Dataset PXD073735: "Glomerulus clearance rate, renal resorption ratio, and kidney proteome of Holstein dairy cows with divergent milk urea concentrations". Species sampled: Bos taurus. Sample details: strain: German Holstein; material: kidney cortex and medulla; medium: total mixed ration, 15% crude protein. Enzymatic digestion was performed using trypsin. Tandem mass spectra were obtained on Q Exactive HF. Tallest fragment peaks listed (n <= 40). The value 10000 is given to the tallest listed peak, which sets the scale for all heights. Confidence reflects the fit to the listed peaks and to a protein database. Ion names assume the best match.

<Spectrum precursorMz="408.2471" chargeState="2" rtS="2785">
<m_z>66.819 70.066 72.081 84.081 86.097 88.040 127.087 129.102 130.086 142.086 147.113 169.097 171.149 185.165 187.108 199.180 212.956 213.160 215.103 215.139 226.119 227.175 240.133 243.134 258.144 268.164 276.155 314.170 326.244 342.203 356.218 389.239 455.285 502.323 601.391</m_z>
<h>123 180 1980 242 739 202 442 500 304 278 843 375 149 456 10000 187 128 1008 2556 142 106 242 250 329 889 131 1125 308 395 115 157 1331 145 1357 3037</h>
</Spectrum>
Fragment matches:
* 147.113 = y(1)
* 276.155 = y(2)
* 389.239 = y(3)
* 502.323 = y(4)
* 601.391 = y(5)
* 215.103 = b(2)
* 314.170 = b(3)
* 129.102 = y(1)-18
* 130.086 = y(1)-17
* 258.144 = y(2)-18
* 88.040 = a(1)
* 187.108 = a(2)
* 185.165 = internal VL-28
* 199.180 = internal LL-28
* 213.160 = internal VL
* 215.139 = internal LE-28
* 227.175 = internal LL
* 243.134 = internal LE
* 326.244 = internal VLL
* 356.218 = internal LLE
* 455.285 = internal VLLE
* 72.081 = immonium V
* 84.081 = immonium K-17
* 86.097 = immonium L/I
Proposed peptide: DVVLLEK
Probability: 99%
Chemical formula: C37H66N8O12
Calculated monoisotopic mass: 814.4800 Da
Precursor mass error: -0.5 ppm
Bonds covered: 5 of 6
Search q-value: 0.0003
Taxon: Bos taurus
Measured neutral mass: 814.480 Da